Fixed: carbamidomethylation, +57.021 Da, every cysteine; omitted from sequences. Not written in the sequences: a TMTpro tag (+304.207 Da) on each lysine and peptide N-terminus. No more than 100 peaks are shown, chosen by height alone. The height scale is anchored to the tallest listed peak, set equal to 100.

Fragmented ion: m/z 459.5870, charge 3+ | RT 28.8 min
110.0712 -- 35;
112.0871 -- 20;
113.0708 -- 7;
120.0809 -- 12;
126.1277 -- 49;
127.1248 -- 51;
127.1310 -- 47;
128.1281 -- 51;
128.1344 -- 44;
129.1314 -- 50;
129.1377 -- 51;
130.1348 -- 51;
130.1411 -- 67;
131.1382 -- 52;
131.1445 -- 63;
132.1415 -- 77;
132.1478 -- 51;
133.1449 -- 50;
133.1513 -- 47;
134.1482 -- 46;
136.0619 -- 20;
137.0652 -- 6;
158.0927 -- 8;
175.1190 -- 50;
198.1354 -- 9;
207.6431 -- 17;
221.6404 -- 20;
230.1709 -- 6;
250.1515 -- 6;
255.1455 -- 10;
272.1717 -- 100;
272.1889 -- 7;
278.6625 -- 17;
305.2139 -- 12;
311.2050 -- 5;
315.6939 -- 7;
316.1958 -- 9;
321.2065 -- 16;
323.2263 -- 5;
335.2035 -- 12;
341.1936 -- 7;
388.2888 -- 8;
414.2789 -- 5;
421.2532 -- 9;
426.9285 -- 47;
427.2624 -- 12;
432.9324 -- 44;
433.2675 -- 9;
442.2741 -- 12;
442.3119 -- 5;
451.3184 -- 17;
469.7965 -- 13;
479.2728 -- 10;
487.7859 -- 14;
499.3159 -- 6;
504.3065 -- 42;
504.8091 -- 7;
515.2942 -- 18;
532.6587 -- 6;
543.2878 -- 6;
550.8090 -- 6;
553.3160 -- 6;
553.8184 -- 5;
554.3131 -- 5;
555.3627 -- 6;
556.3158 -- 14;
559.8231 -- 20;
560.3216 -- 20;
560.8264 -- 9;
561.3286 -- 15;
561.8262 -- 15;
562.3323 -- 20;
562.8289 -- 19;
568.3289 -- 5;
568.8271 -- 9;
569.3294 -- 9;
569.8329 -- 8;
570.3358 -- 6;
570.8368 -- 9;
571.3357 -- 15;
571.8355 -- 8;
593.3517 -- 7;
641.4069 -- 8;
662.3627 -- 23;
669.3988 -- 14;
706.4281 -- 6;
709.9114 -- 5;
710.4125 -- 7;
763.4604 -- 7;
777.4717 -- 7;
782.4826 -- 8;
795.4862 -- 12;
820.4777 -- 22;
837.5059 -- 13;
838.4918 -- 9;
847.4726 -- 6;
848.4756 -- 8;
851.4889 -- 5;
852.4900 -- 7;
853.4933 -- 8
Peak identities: y(1) 175.1190; y(2) 272.1717; b(1) 442.2741; b(1)^2+ 221.6404; b(2)^2+ 250.1515; b(3) 556.3158; b(3)^2+ 278.6625; b(4) 669.3988; b(4)^2+ 335.2035; b(5) 782.4826; b(6)^2+ 469.7965; y(1)-NH3 158.0927; y(2)-NH3 255.1455; y(3)-H3PO4 341.1936; y(8)-H3PO4 837.5059; b(7)-H3PO4^2+ 504.3065; a(1) 414.2789; a(4) 641.4069; prec-H3PO4^3+ 426.9285; imm. H 110.0712; imm. R-NH3 112.0871; whole tag 305.2139; tag reporter 126.1277; tag reporter 127.1248; tag reporter 127.1310; tag reporter 128.1281; tag reporter 128.1344; tag reporter 129.1314; tag reporter 129.1377; tag reporter 130.1348; tag reporter 130.1411; tag reporter 131.1382; tag reporter 131.1445; tag reporter 132.1415; tag reporter 132.1478; tag reporter 133.1449; tag reporter 133.1513; tag reporter 134.1482; prec-H3PO4^3+ isotope 427.2624; b(7)-H3PO4^2+ isotope 504.8091
Candidate peptides: {"HGGLIRS(+79.97)PR": "secure, 99%"}
Mods: phosphorylation on S7; Monoisotopic mass: 1375.7410 Da; Precursor mass error: -1.3 ppm; Explained intensity: 68%

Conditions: Derived from Homo sapiens. Conditions of this sample: strain: HEC-50B; material: cells; time: 12 days culture; extract: phosphopeptides (Fe-NTA enrichment); mixed conditions: wild type and MAPK14 knockout, 2D monolayer and 3D spheroid; fraction: 2. Peptides were generated by digestion with trypsin. Which instrument and fragmentation? Orbitrap Exploris 480 and HCD.